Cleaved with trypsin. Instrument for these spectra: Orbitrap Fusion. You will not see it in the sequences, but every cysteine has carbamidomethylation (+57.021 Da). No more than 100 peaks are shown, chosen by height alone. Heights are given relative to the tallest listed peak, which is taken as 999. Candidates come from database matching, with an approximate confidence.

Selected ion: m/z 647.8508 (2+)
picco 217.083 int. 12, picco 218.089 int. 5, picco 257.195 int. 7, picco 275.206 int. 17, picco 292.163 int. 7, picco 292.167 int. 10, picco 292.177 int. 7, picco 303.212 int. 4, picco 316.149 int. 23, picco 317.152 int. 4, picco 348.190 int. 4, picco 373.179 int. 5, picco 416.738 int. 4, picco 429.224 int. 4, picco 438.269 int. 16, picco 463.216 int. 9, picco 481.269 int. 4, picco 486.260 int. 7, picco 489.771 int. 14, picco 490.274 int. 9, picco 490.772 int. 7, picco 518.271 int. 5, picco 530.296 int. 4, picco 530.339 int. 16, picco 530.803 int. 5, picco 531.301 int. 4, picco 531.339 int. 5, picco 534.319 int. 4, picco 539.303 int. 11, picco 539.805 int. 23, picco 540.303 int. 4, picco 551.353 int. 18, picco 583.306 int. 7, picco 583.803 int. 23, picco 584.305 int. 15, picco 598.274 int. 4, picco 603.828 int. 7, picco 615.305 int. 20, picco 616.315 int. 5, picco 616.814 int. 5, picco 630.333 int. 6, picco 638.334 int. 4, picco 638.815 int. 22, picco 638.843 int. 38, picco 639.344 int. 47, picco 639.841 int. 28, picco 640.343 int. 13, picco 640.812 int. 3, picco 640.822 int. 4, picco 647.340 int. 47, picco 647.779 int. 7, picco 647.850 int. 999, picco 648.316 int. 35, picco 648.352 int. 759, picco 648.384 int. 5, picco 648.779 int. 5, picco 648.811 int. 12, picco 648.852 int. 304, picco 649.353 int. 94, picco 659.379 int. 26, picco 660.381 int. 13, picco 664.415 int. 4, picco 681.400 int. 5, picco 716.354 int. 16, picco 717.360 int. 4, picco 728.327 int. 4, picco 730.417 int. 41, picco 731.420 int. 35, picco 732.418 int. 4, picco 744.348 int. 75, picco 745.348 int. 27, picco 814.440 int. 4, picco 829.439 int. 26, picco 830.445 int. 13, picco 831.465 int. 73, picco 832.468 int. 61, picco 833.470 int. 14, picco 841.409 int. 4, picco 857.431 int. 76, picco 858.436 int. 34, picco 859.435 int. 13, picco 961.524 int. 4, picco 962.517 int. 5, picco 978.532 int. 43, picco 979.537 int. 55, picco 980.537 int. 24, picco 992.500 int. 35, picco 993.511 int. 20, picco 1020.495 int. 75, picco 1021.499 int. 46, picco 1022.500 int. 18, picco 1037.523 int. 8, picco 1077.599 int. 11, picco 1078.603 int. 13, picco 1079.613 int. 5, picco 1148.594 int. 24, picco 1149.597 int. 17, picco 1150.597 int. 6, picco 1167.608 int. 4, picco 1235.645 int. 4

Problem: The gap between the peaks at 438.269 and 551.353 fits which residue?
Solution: The match is leucine or isoleucine (L/I): gap 113.084, residue mass 113.084.

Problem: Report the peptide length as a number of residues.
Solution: It has 10 residues.

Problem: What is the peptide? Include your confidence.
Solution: RSEIEELYKK (0.99)

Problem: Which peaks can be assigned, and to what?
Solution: 257.195 is y2-18, 275.206 is y2, 373.179 is b3, 429.224 is b7(2+), 438.269 is y3, 486.260 is b4, 551.353 is y4, 598.274 is b5-17, 615.305 is b5, 616.315 is b5 M+1, 638.843 is precursor-18(2+), 639.344 is precursor-18(2+) M+1, 639.841 is precursor-18(2+) M+2, 640.343 is precursor-18(2+) M+3, 647.850 is precursor(2+), 648.352 is precursor(2+) M+1, 716.354 is a6, 717.360 is a6 M+1, 744.348 is b6, 745.348 is b6 M+1, 829.439 is a7, 830.445 is a7 M+1, 857.431 is b7, 858.436 is b7 M+1, 859.435 is b7 M+2, 992.500 is a8, 993.511 is a8 M+1, 1020.495 is b8, 1021.499 is b8 M+1, 1022.500 is b8 M+2, 1148.594 is b9, 1149.597 is b9 M+1, 1150.597 is b9 M+2
Another precursor seems to contribute: SEVFTAEQVKR [z=2] - 217.083 is b2, 303.212 is y2, 316.149 is b3, 463.216 is b4, 530.339 is y4, 659.379 is y5, 730.417 is y6, 831.465 is y7, 978.532 is y8, 1077.599 is y9